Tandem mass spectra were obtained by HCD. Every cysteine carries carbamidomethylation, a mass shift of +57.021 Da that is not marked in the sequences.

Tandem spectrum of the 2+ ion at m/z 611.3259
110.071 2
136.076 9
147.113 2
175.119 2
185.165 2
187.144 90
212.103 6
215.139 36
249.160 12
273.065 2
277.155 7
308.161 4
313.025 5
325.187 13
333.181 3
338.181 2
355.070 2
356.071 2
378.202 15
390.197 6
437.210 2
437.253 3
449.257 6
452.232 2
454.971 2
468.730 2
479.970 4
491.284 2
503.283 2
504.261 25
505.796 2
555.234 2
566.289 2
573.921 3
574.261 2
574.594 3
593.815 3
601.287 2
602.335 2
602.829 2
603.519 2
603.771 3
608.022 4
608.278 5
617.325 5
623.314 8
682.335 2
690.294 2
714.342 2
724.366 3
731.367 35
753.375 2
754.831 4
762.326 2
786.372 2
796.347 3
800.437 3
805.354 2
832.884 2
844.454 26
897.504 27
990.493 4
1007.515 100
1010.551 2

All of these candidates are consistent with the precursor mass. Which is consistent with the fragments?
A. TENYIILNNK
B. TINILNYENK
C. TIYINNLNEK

Choose C, TIYINNLNEK.

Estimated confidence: very strong
Labelled peaks: 1007.515 (y(8)); 187.144 (a(2)); 215.139 (b(2)); 731.367 (y(6)); 844.454 (y(7)); 504.261 (y(8)^2); 378.202 (b(3)); 249.160 (int(IY-CO)); 136.076 (imm(Y)); 277.155 (int(IY)); 390.197 (y(3)); 617.325 (y(5)); 990.493 (y(8)-NH3); 503.283 (y(4)); 714.342 (y(6)-NH3); 147.113 (y(1)); 491.284 (b(4))